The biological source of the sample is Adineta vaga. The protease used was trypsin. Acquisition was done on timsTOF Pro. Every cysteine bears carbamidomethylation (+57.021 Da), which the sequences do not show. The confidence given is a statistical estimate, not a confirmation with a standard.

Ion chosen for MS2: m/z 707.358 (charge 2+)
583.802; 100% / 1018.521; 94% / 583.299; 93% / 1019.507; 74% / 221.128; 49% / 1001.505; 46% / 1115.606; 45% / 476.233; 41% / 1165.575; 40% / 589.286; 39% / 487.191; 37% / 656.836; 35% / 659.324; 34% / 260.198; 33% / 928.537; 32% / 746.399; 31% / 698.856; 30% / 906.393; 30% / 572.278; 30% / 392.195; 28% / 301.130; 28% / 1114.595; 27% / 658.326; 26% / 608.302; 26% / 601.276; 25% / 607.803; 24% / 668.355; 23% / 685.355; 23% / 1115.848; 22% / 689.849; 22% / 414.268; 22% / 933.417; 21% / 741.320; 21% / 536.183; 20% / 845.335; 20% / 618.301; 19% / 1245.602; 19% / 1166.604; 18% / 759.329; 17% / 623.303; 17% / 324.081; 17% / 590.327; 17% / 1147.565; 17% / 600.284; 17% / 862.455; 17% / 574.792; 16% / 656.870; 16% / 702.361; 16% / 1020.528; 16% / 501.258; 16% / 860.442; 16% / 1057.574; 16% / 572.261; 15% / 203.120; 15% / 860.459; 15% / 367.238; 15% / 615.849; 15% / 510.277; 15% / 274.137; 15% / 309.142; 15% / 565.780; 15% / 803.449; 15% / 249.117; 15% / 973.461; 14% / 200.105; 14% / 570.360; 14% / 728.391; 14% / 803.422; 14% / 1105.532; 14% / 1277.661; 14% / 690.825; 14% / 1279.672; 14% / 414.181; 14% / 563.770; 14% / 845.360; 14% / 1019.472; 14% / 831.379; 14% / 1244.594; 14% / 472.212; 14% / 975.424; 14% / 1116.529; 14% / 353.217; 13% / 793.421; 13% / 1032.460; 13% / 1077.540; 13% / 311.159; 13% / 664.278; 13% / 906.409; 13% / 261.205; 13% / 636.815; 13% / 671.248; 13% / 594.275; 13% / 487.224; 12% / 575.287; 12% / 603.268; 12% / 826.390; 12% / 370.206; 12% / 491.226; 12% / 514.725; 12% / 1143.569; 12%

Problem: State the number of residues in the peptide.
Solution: A total of 13 residues.

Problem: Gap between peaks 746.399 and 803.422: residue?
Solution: A difference of 57.023 is observed; it matches glycine (G), residue mass 57.021.

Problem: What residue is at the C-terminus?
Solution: Lysine, symbol K.

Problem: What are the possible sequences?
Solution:
1) TFFGTGGKENDLK (confidence 0.99)

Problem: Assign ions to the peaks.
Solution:
221.128 → a2
260.198 → y2
501.258 → y10-17^2+
574.792 → y11-17^2+
583.299 → y11^2+
583.802 → y11^2+ isotope
601.276 → y5-17
618.301 → y5
656.836 → y12^2+
728.391 → y6-18
746.399 → y6
803.422 → y7
860.442 → y8
1001.505 → y10-17
1018.521 → y10
1147.565 → y11-18
1165.575 → y11
Looks chimeric with: HYGEIIIHNYR/2 at m/z 707.86, with b2 301.130, b4 487.191, y5 702.361, y7 928.537, y8 1057.574, b9 1077.540, y9 1114.595, y10 1277.661